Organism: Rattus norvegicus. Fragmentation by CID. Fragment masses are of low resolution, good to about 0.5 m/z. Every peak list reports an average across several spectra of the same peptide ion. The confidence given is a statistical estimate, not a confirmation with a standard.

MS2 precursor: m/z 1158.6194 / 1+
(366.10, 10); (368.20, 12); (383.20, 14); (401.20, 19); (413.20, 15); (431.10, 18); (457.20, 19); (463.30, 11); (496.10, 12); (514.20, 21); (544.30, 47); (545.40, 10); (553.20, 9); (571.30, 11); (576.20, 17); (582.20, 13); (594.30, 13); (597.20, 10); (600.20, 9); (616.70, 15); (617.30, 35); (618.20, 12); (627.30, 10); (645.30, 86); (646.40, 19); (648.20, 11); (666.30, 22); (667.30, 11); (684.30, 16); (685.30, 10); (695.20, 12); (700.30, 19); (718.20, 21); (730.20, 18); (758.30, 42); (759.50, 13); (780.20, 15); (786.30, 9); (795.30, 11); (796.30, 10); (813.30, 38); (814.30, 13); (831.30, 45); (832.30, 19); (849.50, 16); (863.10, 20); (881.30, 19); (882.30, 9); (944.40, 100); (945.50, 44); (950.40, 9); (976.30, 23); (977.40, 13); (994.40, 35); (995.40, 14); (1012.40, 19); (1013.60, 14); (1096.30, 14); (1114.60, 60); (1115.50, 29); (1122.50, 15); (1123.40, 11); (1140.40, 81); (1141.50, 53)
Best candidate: TIWITSFYK, probability 0.99
PTMs: none; Theoretical neutral mass: 1157.6121 Da; Backbone bonds with an ion: 6 of 8; Residues whose order the peaks leave open: T1-I2, F7-Y8
Peak identities: 944.40 y7, 645.30 y5, 544.30 y4, 831.30 b7-H2O, 945.50 y7 M+1, 758.30 y6, 994.40 b8-H2O, 514.20 b4, 457.20 y3, 832.30 b7-H2O M+1, 1012.40 b8, 646.40 y5 M+1, 401.20 b3, 684.30 b6-H2O, 995.40 b8-H2O M+1, 1013.60 b8 M+1, 545.40 y4 M+1, 597.20 b5-H2O, 627.30 y5-H2O